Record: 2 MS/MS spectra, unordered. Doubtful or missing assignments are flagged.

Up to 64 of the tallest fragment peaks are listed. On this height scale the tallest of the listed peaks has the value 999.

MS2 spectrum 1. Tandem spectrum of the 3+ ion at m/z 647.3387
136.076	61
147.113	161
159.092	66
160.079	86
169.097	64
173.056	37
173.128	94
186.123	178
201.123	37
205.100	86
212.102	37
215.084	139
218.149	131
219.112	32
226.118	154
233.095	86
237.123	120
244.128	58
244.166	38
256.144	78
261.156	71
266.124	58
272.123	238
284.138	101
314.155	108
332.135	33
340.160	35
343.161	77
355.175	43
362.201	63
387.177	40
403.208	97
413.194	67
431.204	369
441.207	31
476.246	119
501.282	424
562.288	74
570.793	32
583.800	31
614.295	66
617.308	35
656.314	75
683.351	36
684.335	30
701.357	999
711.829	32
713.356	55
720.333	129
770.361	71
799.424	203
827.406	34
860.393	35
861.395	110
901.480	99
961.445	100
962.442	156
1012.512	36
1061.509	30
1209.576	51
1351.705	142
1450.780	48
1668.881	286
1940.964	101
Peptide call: GDVAFVK(cam)HQTVPQNTGGK, probability 75%; alternatively GDVAFVKH(cam)QTVPQNTGGK, probability 15%
The site of the modification is ambiguous.
Marked peaks (top candidate): {"147.113": "y1+", "173.056": "b2+", "173.128": "int(TV-CO)", "186.123": "y2-H2O+", "201.123": "int(TV)", "219.112": "int(AF)", "226.118": "int(PQ)", "244.128": "a3+", "261.156": "y3+", "266.124": "int(HQ)", "272.123": "b3+", "340.160": "int(PQN)", "343.161": "b4+", "362.201": "y4+", "441.207": "int(PQNT)", "476.246": "y5+", "570.793": "b10++", "583.800": "y11++", "683.351": "y7-H2O+", "684.335": "y7-NH3+", "701.357": "y7+", "799.424": "y14++", "901.480": "y9+", "1012.512": "y10-NH3+", "1351.705": "y12+", "1450.780": "y13+", "1668.881": "y15+"}

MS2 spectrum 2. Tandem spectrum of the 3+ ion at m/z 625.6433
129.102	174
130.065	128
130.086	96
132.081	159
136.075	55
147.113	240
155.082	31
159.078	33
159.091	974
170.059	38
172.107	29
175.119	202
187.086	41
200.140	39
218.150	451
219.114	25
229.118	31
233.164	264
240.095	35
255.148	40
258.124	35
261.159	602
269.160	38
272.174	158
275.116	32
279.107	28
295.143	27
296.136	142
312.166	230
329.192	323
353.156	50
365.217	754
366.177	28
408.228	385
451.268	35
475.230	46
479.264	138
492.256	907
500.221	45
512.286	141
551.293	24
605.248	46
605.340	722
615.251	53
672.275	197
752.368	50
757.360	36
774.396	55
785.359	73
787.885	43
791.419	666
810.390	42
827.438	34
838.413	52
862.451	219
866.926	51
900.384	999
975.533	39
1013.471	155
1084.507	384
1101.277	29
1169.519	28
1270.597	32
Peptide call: (cam)-THGFDGLDLAWLYPGR, probability 45%; alternatively TH(cam)GFDGLDLAWLYPGR, probability 40%; alternatively another sequence or form, probability 15%
The site of the modification is ambiguous.
Marked peaks (top candidate): {"136.075": "immonium Y", "155.082": "int(PG)", "159.078": "b1+", "159.091": "immonium W", "175.119": "y1+", "229.118": "int(LD)", "258.124": "int(AW)", "296.136": "b2+", "312.166": "y3-NH3+", "329.192": "y3+", "353.156": "b3+", "475.230": "y4-NH3+", "492.256": "y4+", "500.221": "b4+", "605.340": "y5+", "615.251": "b5+", "672.275": "b6+", "757.360": "a7+", "774.396": "y6-NH3+", "785.359": "b7+", "791.419": "y6+", "862.451": "y7+", "900.384": "b8+", "975.533": "y8+", "1013.471": "b9+", "1084.507": "b10+", "1270.597": "b11+"}

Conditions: The specimen is from Homo sapiens. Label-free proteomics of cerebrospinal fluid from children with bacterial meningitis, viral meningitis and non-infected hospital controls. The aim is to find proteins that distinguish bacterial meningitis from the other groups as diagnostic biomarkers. Digestion: trypsin. Measurements were performed with Q Exactive as the instrument. Where isotope peaks gave a fragment's charge, it was converted to its singly charged m/z.